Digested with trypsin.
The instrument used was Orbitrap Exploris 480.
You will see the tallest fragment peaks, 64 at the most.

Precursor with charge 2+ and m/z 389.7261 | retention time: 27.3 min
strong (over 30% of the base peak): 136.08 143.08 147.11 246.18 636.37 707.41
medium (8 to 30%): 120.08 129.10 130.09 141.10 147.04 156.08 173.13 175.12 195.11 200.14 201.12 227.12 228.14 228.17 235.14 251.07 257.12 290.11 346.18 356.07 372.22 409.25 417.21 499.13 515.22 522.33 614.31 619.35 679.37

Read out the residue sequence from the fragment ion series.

Precursor (2+) at m/z 389.7261: neutral mass 777.438 Da.

y series, reading in from the C-terminus, initial value water plus a proton (19.018):
y1 147.11: +128.09 = K
y2 246.18: +99.07 = V
y3 409.25: +163.07 = Y
y4 522.33: +113.08 = L/I
y5 636.37: +114.04 = N
y6 707.41: +71.04 = A
Gap between the last y ion and the whole peptide (MH+): 71.03 = A

Calculated mass 777.438 Da; matched peptide AANLYVK. Caveat: nothing in these steps tells L from I.

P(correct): 99%
Matched peaks: y1 (147.11); y2 (246.18); y3 (409.25); y4 (522.33); y5 (636.37); y6 (707.41); b2 (143.08); y1-H2O (129.10); y1-NH3 (130.09); y5-NH3 (619.35); NL-CO internal (200.14); NL internal (228.14); immonium Y (136.08)